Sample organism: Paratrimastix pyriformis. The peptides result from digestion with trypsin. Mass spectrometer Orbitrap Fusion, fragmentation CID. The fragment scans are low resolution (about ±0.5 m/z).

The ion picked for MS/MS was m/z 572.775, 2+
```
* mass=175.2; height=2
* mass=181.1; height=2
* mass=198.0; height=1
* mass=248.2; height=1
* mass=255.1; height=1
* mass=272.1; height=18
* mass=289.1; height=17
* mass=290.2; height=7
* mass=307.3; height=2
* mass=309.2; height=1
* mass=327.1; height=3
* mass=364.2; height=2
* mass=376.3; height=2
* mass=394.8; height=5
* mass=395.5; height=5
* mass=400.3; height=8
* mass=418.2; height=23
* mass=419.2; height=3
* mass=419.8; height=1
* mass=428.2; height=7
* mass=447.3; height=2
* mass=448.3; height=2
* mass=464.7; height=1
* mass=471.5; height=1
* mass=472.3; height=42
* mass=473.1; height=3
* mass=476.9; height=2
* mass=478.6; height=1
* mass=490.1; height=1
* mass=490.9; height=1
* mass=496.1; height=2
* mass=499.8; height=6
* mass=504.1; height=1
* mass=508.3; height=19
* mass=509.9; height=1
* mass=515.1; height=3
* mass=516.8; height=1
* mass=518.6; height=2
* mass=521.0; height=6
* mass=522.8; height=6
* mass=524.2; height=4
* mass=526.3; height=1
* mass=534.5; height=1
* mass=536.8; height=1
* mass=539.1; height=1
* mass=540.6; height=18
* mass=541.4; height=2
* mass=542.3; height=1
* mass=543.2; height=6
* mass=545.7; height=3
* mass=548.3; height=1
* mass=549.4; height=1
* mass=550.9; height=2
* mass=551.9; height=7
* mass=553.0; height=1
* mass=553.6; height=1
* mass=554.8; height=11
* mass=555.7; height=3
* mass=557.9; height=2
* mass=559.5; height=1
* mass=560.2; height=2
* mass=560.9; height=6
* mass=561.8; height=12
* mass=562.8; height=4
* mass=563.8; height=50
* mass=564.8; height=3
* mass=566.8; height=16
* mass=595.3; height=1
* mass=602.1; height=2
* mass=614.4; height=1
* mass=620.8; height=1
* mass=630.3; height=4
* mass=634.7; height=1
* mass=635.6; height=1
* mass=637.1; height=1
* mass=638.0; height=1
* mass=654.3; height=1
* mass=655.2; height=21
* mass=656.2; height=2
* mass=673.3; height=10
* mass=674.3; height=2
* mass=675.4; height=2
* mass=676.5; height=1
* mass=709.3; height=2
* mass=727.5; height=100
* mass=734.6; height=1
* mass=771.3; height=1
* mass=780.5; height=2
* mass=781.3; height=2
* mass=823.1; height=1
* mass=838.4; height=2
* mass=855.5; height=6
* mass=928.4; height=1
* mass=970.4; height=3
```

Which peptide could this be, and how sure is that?
[Acetyl]-SC[Carbamidomethyl]QPSAPTVR - 99%

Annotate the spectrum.
175.2 is y1 | 472.3 is y4 | 543.2 is y5 | 630.3 is y6 | 727.5 is y7 | 364.2 is y7 2+ | 855.5 is y8 | 428.2 is y8 2+ | 508.3 is y9 2+ | 418.2 is b3 | 515.1 is b4 | 602.1 is b5 | 673.3 is b6 | 970.4 is b9 | 709.3 is y7-H2O | 272.1 is b2-H2O | 400.3 is b3-H2O | 655.2 is b6-H2O | 563.8 is prec-H2O 2+ | 419.2 is b3 isotope | 473.1 is y4 isotope | 674.3 is b6 isotope

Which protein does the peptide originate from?
Serine hydroxymethyltransferase (PAPYR_5925, A0ABQ8UKY6), residues 2 to 11.

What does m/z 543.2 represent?
m/z 543.2 is labelled y5, which refers to the last 5 residues (APTVR), charge 1+.

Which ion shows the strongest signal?
m/z: 727.5 | Ion: y7 | Description: the last 7 residues (PSAPTVR), charge 1+

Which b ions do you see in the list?
b3, b4, b5, b6 and b9.